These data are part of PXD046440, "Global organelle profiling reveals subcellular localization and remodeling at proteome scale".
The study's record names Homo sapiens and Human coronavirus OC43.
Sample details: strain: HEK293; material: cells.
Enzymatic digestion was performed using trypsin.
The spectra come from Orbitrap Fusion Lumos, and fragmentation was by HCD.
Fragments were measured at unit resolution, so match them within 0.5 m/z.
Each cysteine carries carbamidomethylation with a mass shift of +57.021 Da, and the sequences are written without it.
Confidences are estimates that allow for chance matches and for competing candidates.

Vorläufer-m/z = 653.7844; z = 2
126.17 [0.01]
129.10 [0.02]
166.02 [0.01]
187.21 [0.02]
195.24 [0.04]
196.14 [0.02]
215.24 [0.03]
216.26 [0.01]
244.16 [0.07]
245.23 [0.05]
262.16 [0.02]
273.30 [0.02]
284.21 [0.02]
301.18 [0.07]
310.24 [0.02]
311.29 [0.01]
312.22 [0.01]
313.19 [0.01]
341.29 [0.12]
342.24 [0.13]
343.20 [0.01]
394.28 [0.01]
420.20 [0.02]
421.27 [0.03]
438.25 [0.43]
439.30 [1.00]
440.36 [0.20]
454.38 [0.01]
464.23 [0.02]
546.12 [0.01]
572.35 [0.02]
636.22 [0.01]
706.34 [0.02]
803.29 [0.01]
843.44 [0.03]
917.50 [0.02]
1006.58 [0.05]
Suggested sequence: YHYHCGVQDK (confidence 90%)
Modified residues: only the fixed ones
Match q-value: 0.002
Protein's organism: Homo sapiens
Stretches of unproven order: Y1-H2, H4-V7, D9-K10
Peak annotations: y2+ at 262.16, y7+ at 843.44, y8+ at 1006.58, b2+ at 301.18, b7+ at 917.50, y2-H2O+ at 244.16, a2+ at 273.30